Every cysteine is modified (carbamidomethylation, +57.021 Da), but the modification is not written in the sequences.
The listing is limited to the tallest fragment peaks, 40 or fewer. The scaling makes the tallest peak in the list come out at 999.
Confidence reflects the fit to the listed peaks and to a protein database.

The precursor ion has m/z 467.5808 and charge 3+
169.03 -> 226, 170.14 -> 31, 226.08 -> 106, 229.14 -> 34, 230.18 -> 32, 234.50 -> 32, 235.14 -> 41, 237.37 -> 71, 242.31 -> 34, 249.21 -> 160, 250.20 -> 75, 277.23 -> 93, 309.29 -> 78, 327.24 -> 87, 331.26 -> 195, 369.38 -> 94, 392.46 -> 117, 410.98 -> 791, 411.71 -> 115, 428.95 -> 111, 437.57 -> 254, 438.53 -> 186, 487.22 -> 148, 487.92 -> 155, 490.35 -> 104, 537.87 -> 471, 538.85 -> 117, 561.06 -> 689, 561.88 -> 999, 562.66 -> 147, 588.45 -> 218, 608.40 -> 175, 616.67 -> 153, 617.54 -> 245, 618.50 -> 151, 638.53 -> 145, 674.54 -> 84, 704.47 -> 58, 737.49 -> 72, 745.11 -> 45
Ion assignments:
* 617.54 = y_5
* 309.29 = y_5(2+)
* 704.47 = y_6
* 242.31 = y_2-18
Rank 1: DPKEGLGSEDLLK (fairly confident, 90%)
Mods: none
Molecular formula: C60H101N15O23
Monoisotopic mass: 1399.7195 Da
Mass error: +0.8 ppm
Intensity explained: 6%
Taxon: Mus musculus
Measured neutral mass: 1399.721 Da

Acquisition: The origin of the sample is Mus musculus. Conditions of this sample: material: testis; treatment: anti-ASB1 immunoprecipitation; extract: immunoprecipitate, in-gel tryptic digest. The protein sample was treated with trypsin for digestion. Acquired on LTQ Orbitrap Velos. MS2 resolution: low (0.5 m/z tolerance).